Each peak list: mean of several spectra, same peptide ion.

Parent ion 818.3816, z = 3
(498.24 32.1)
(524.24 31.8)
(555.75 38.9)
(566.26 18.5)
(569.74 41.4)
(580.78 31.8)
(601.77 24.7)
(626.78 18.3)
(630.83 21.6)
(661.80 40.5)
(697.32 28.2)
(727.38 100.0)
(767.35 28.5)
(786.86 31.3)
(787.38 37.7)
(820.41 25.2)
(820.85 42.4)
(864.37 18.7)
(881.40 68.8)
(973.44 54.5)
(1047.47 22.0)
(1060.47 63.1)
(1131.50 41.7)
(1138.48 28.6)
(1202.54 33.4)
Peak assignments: y6 at 787.38, y8 at 973.44, y9 at 1060.47, y10 at 1131.50, y10^2 at 566.26, y11 at 1202.54, y11^2 at 601.77, y14^2 at 786.86, b7 at 767.35, b8 at 881.40, b10 at 1138.48, b10^2 at 569.74, b12^2 at 661.80, b13^2 at 697.32, b8-17 at 864.37
Sequences that fit:
  SSLDHLNNPC(+57.02)IAASGEGWYHPK | 90%
Modified residues: carbamidomethylation on C10 | Molecular formula: C107H157N31O34S | Matched intensity: 61%

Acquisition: The analysed material came from Zea mays. The spectra were recorded with CID fragmentation.